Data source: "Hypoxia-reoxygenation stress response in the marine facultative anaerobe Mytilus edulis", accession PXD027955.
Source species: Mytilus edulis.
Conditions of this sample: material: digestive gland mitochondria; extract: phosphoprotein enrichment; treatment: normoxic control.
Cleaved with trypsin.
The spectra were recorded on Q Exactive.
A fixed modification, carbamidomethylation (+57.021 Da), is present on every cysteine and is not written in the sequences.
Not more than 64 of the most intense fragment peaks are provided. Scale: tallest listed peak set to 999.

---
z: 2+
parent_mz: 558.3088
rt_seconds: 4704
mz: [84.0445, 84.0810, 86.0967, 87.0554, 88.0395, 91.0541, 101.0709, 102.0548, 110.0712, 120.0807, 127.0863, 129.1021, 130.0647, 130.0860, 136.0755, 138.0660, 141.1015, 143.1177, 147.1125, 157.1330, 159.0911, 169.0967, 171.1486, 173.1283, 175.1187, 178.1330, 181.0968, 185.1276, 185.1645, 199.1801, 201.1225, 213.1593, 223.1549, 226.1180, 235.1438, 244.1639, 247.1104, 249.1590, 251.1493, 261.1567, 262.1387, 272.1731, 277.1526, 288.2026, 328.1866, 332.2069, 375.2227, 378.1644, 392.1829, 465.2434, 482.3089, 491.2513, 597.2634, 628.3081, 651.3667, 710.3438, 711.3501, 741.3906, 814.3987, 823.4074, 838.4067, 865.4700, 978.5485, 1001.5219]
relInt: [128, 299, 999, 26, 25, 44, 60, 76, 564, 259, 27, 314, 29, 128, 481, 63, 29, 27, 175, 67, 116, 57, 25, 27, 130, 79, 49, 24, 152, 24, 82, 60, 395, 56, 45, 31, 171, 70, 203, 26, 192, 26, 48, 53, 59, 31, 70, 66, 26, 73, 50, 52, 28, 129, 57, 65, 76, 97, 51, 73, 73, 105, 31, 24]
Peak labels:
147.1125 → y1 +K
262.1387 → y2 +D
375.2227 → y3 +I
651.3667 → y5 +YL
865.4700 → y7 +VD
978.5485 → y8 +I
251.1493 → b2 +HI
465.2434 → b4 +VD
628.3081 → b5 +Y
741.3906 → b6 +L
129.1021 → y1-H2O
130.0860 → y1-NH3
332.2069 → b3-H2O
223.1549 → a2
185.1645 → int IV-CO
213.1593 → int IV
249.1590 → int YL-CO
277.1526 → int YL
328.1866 → int IVD
378.1644 → int VDY
392.1829 → int DYL
491.2513 → int IVDY
84.0810 → immonium K-NH3
86.0967 → immonium L/I
88.0395 → immonium D
110.0712 → immonium H
136.0755 → immonium Y
First choice: HIVDYLIDK (0.99)
Modified residues: none
Elemental formula: C52H82N12O15
Theoretical neutral mass: 1114.6023 Da
Share of listed intensity explained: 68%
Cleavages seen: 7 of 8
Residues the ladder does not order: V3-D4